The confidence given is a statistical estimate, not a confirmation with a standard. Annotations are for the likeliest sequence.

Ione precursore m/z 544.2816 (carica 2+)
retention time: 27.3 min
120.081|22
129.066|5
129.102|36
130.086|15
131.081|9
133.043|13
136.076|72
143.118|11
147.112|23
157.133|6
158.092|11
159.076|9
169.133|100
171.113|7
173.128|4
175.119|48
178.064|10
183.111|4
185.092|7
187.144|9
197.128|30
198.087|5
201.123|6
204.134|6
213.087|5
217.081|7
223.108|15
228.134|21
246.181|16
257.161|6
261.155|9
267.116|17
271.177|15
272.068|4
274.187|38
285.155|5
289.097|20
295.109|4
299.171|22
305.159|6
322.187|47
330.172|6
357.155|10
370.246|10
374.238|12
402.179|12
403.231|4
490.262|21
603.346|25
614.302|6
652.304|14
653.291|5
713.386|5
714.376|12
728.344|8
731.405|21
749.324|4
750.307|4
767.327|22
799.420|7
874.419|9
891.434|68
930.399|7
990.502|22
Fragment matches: {"169.133": "a2", "891.434": "y7", "175.119": "y1", "274.187": "y2", "197.128": "b2", "603.346": "y5", "990.502": "y8", "490.262": "y4", "731.405": "y6", "289.097": "internal C(cam)Q", "133.043": "imm. C(cam)", "402.179": "internal C(cam)QL", "714.376": "y6-NH3", "158.092": "y1-NH3", "357.155": "b3", "217.081": "internal SE", "257.161": "y2-NH3", "201.123": "internal LS", "173.128": "internal LS-CO", "183.111": "internal LS-H2O", "403.231": "y3"}
Suggested sequence: PVC(cam)QLSEVR (very strong)
Formula: C45H78N14O15S; Calculated mass: 1086.5492 Da; Share of listed intensity explained: 46%; Bonds covered: 8 of 8; Stretches of unproven order: none

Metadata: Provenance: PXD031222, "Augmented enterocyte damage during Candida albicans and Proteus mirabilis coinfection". The study's record names Candida albicans and Proteus mirabilis HI4320. Conditions of this sample: strain: HI4320; medium: KBM cell culture medium; treatment: none (unconditioned medium); time: 5 h. Proteins were digested with trypsin. Measurements were performed with Q Exactive HF as the instrument.